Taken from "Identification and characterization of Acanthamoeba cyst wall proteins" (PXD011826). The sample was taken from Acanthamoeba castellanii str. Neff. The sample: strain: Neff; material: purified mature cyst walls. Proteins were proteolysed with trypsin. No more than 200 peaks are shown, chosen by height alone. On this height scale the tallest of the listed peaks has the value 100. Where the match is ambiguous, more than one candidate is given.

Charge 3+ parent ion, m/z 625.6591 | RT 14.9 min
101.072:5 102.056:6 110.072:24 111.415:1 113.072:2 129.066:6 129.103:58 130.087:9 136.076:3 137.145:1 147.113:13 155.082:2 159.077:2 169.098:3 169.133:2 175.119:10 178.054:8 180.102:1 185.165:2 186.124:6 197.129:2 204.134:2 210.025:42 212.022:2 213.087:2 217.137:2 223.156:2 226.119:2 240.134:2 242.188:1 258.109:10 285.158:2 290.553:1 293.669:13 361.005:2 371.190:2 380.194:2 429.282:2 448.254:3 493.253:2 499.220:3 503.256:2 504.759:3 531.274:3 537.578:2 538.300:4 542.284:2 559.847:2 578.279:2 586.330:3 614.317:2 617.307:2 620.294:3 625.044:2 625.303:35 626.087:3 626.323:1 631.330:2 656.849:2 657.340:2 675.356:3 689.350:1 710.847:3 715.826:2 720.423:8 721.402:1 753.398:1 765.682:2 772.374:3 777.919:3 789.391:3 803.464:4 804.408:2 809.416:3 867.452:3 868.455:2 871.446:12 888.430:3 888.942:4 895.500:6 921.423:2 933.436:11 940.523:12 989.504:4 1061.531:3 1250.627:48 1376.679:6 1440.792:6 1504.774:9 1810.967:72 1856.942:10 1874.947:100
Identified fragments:
101.07  a2
102.06  Imm-E
110.07  Imm-H
129.07  b2
129.10  y1-H2O
130.09  y1-NH3
147.11  y1
223.16  y4^2+
258.11  b3
371.19  b4
504.76  b10^2+
578.28  b11^2+
614.32  b6
620.29  b12-NH3^2+
631.33  y12^2+
715.83  b14^2+
720.42  y7
772.37  b8
803.46  y8-CH4SO
867.45  y8
868.46  y8 13C
871.45  b9
940.52  y9-CH4SO
1376.68  y13
1504.77  y14
1874.95  p
Likeliest peptide: AGELKDSAVHM(+15.99)TSSLGKK
Confidence in the match: very high
Molecular formula: C78H135N23O28S | Theoretical neutral mass: 1873.9568 Da | Precursor mass error: -0.7 ppm | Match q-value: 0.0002 | Organism: Acanthamoeba castellanii